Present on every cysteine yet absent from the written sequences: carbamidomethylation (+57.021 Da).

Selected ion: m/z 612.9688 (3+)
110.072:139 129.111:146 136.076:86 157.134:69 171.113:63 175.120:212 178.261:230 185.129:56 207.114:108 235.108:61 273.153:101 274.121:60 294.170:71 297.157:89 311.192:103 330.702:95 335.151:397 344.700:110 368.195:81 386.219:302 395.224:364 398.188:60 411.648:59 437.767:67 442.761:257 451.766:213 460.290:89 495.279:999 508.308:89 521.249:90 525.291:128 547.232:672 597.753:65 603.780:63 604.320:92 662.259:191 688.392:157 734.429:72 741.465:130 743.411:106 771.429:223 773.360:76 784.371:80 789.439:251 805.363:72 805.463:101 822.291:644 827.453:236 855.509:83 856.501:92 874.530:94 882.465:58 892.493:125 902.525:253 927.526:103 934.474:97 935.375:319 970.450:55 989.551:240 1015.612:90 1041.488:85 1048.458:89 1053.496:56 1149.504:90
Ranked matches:
1. HRPTPVTLLCDPDCR [confident, 99%]
Modifications: only the fixed ones
Precursor error: +4.1 ppm
Explained intensity: 53%
Bonds covered: 9 of 14
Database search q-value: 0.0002
Taxon: Rhizobium etli
Measured neutral mass: 1835.885 Da
Stretches of unproven order: H1-R2, P3-V6, P12-D13
Peak assignments:
y1+	175.12
y2+	335.15
y4+	547.23
y4++	274.12
y5+	662.26
y6+	822.29
y6++	411.65
y7+	935.38
y8+	1048.46
y9+	1149.50
b2+	294.17
b6+	688.39
b6++	344.70
b7+	789.44
b7++	395.22
b8+	902.53
b8++	451.77
b9+	1015.61
b9++	508.31
b7-H2O+	771.43
b7-H2O++	386.22
b8-H2O++	442.76
a8+	874.53
imm H	110.07

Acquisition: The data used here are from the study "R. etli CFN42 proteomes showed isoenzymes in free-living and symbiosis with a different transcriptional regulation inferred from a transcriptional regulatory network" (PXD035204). Sample from Rhizobium etli CFN 42. Recorded for this sample: strain: CFN42; material: bacteroids from root nodules; setting: symbiosis with Phaseolus vulgaris; time: 18 days post-inoculation. The protease here was trypsin. Precursors were fragmented using HCD; instrument: LTQ.